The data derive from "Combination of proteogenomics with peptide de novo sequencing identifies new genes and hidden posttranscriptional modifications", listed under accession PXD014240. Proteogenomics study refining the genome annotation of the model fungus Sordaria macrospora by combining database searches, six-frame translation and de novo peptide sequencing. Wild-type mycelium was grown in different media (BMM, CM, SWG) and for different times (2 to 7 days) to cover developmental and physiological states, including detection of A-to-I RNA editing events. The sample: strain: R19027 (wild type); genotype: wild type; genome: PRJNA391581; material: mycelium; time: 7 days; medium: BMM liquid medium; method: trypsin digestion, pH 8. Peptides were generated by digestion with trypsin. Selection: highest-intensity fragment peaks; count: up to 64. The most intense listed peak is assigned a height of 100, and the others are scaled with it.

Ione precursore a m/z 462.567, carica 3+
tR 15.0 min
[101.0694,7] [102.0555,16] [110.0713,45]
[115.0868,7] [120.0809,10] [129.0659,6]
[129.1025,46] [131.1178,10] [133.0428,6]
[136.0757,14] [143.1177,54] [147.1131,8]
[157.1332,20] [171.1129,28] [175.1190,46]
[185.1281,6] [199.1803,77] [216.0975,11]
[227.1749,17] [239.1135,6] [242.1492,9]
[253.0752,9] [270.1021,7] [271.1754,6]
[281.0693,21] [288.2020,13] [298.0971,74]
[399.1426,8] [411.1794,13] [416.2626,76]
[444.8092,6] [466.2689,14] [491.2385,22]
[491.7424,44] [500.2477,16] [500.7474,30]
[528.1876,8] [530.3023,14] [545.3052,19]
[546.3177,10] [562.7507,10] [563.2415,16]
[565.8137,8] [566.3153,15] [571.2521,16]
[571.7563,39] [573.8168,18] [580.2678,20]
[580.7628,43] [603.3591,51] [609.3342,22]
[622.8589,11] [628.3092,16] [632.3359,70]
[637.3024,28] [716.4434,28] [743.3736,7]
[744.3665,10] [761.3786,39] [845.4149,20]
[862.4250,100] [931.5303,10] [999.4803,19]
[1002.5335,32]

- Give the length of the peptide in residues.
  It has 12 residues.

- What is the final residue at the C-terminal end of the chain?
  R (arginine).

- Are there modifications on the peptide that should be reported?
  Yes, modified as follows: carbamidomethylation on C3.

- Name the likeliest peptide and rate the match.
  LLC[Carbamidomethyl]HTESEGALR
Certainty: high
Other candidates: none in contention

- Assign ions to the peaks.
  175.1190 [y1], 288.2020 [y2], 416.2626 [y4], 545.3052 [y5], 632.3359 [y6], 761.3786 [y7], 862.4250 [y8], 999.4803 [y9], 500.2477 [y9^2], 580.2678 [y10^2], 227.1749 [b2], 271.1754 [y2-NH3], 743.3736 [y7-H2O], 491.2385 [y9-H2O^2], 571.2521 [y10-H2O^2], 571.7563 [y10-NH3^2], 199.1803 [a2], 101.0694 [GA-CO internal], 129.0659 [GA internal], 157.1332 [AL-CO internal], 185.1281 [AL internal], 239.1135 [HT internal], 242.1492 [GAL internal], 270.1021 [C[Carbamidomethyl]H-CO internal], 298.0971 [C[Carbamidomethyl]H internal], 399.1426 [C[Carbamidomethyl]HT internal], 411.1794 [LC[Carbamidomethyl]H internal], 528.1876 [C[Carbamidomethyl]HTE internal], 102.0555 [imm E], 110.0713 [imm H], 133.0428 [imm C(cam)]

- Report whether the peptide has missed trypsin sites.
  None.

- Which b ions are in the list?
  b2.